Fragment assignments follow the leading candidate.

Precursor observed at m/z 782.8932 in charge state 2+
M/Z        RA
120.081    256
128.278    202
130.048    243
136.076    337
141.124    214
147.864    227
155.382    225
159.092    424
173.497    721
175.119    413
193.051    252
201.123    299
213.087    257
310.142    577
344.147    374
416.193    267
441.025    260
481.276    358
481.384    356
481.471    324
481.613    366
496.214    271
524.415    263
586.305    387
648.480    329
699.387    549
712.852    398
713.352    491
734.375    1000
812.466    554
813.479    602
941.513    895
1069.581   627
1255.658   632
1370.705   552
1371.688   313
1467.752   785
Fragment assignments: [(175.119, "y1+"), (586.305, "y4+"), (699.387, "y5+"), (812.466, "y6+"), (941.513, "y7+"), (1069.581, "y8+"), (1255.658, "y9+"), (1370.705, "y10+"), (1467.752, "y11+"), (734.375, "y11++"), (310.142, "b3+"), (496.214, "b4+"), (213.087, "internal PD"), (120.081, "F immonium"), (136.076, "Y immonium"), (159.092, "W immonium")]
Candidates, best first:
1. PPDWQEILTYFR | very high
Chemical formula: C75H105N17O20; Calculated monoisotopic mass: 1563.7722 Da; Explained intensity: 55%; Cleavages seen: 9 of 11; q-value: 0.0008; Protein match: ATP-binding cassette sub-family E member 1 (ABCE1, P61221); Position in protein: 137-148; Organism: Homo sapiens; Peptide ends: one end was not made by the enzyme; Residues whose order the peaks leave open: T9-F11

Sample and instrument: The sample was prepared from Homo sapiens. Experimental condition: material: immortalized podocytes, streptavidin pulldown; treatment: BioID bait Cdc42; genotype: wild type. Enzyme: trypsin. The instrument was Orbitrap Fusion.